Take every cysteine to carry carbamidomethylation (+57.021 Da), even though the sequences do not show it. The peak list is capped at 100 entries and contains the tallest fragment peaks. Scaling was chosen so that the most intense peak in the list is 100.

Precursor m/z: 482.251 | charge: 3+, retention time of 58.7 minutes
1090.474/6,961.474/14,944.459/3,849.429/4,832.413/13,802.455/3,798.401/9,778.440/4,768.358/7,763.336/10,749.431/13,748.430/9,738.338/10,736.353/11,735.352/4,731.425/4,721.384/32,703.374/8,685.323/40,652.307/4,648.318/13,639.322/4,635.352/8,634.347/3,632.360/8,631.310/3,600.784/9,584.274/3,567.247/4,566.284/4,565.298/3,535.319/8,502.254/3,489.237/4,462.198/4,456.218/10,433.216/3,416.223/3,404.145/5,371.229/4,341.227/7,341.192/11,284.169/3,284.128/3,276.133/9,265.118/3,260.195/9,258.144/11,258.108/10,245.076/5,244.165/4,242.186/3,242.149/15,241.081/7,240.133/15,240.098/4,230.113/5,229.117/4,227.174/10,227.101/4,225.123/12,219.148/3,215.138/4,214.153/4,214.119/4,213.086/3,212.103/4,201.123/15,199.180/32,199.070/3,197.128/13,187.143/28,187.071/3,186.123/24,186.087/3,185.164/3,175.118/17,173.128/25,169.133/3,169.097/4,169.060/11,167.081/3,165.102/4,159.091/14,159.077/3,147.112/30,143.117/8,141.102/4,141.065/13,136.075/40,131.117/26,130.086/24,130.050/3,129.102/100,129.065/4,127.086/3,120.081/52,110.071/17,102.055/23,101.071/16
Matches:
  ILQEYITQDGHK (0.99)
Mods: none
Formula: C64H101N17O21
Theoretical neutral mass: 1443.7358 Da
Cleavages seen: 9 of 11
Organism: Mytilus edulis
Measured neutral mass: 1443.731 Da
Residues whose order the peaks leave open: Q3-E4
Peaks accounted for:
101.071: imm Q
102.055: imm E
110.071: imm H
129.102: y1-H2O
130.086: y1-NH3
136.075: imm Y
147.112: y1
199.180: a2
227.174: b2
284.128: y5-NH3²⁺
284.169: y2
341.192: y3
456.218: y4
567.247: y5-NH3
584.274: y5
600.784: y10-H2O²⁺
685.323: y6
798.401: y7
961.474: y8

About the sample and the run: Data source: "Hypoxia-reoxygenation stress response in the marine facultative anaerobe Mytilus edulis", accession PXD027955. The analysed material came from Mytilus edulis. Sample conditions: material: digestive gland mitochondria; extract: phosphoprotein enrichment; treatment: normoxic control. The proteins were cleaved with trypsin. The experiment used Q Exactive as its mass spectrometer.